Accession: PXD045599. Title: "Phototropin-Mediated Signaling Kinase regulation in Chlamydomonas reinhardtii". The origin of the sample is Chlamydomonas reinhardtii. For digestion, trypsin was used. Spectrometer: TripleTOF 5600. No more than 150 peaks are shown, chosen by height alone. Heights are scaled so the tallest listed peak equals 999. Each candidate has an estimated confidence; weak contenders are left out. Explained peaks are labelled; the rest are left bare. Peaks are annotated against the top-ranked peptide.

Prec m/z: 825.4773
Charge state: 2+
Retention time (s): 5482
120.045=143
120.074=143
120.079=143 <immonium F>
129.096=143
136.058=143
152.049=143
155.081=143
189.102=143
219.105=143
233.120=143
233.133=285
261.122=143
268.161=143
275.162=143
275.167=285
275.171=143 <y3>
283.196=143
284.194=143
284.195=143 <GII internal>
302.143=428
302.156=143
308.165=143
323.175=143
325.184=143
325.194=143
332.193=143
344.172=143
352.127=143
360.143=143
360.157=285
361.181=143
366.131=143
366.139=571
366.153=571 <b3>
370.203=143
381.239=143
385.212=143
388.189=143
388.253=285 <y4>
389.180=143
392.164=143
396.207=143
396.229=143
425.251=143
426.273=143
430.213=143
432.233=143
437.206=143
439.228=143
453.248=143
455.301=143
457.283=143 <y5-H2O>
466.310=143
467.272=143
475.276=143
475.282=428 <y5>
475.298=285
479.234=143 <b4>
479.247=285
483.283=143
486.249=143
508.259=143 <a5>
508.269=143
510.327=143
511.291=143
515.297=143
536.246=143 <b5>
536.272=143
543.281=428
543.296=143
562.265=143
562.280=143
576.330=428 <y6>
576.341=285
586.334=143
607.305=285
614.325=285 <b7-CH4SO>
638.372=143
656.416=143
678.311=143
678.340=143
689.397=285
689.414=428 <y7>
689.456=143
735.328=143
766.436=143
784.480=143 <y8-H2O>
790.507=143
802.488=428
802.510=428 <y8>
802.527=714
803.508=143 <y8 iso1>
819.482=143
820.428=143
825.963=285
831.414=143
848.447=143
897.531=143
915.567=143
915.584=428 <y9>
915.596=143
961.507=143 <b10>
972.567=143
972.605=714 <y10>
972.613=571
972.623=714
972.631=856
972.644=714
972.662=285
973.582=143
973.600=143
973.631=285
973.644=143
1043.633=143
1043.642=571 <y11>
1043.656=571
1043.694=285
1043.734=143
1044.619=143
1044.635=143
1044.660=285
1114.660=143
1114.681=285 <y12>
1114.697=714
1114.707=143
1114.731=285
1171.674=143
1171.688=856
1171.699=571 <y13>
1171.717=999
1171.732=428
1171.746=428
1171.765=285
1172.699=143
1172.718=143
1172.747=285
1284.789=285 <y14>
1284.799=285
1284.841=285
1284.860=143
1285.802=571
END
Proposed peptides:
#1 FAM(+15.99)LGAAGIILTSIGAK, 0.99
Monoisotopic mass: 1648.9222 Da